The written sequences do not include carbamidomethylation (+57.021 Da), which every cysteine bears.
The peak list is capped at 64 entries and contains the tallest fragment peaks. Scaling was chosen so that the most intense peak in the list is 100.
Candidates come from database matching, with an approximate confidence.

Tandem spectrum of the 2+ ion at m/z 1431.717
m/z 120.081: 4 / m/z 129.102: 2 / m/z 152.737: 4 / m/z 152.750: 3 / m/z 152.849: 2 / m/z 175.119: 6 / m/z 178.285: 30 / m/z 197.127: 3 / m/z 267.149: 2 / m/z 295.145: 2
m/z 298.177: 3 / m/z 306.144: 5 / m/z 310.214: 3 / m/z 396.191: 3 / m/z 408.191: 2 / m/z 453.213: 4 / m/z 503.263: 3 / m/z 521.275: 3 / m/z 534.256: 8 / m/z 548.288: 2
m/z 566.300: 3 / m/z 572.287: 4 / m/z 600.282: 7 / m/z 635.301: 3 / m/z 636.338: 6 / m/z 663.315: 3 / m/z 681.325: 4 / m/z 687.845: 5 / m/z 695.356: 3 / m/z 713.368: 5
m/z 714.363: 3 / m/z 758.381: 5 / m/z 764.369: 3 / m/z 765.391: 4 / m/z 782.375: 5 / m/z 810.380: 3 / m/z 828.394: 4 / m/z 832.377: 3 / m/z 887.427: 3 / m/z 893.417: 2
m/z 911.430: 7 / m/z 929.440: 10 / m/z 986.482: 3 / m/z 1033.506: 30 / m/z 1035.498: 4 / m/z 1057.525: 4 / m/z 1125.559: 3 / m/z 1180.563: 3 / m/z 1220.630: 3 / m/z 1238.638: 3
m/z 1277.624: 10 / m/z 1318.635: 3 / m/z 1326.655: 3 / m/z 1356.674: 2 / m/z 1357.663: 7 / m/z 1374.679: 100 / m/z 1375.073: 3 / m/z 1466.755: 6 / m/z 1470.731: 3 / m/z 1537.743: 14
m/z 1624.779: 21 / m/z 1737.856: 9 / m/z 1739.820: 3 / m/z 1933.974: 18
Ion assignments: 120.08: imm(F) | 175.12: y1 | 197.13: int. PV | 267.15: a2 | 295.15: b2 | 298.18: int. TPV | 306.14: int. FTG | 310.21: int. PVI | 396.19: b3 | 453.21: b4 | 548.29: y4-17 | 572.29: a5 | 600.28: b5 | 636.34: y5 | 687.85: y12^2 | 695.36: b6-18 | 713.37: b6 | 765.39: y6 | 810.38: b7-18 | 828.39: b7 | 911.43: b8-18 | 929.44: b8 | 1033.51: y9 | 1125.56: b10 | 1180.56: y10 | 1220.63: b11-18 | 1238.64: b11 | 1277.62: y11 | 1356.67: y12-18 | 1357.66: y12-17 | 1374.68: y12 | 1470.73: b13-18 | 1537.74: y13 | 1624.78: y14 | 1737.86: y15 | 1933.97: y17
Leading candidate: FFTGFLDTPVISYPPFPGNEANYLR (confident)
Chemical formula: C138H192N30O37 | Calculated mass: 2861.4065 Da | Share of listed intensity explained: 73% | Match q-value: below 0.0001 | Protein: Radial spoke head protein 6 homolog A (Rsph6a, Q8CDR2) | Species: Mus musculus | Stretches of unproven order: P9-V10, P17-N19, A21-L24

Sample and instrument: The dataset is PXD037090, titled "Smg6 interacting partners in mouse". Taxon: Mus musculus. The study asks how the NMD endonuclease SMG6 acts in male germ cells and whether it links to the chromatoid body and the piRNA pathway. Testis lysates from adult mice were immunoprecipitated with anti-SMG6, anti-SMG7 or rabbit IgG control, and the bound proteins were identified by mass spectrometry. Conditions of this sample: material: chromatoid body from testis; genotype: control (Smg6 floxed, Ngn3-Cre negative); extract: DDX4 immunoprecipitation (chromatoid body isolation). The digest was prepared with trypsin. Measured on LTQ Orbitrap Elite (HCD).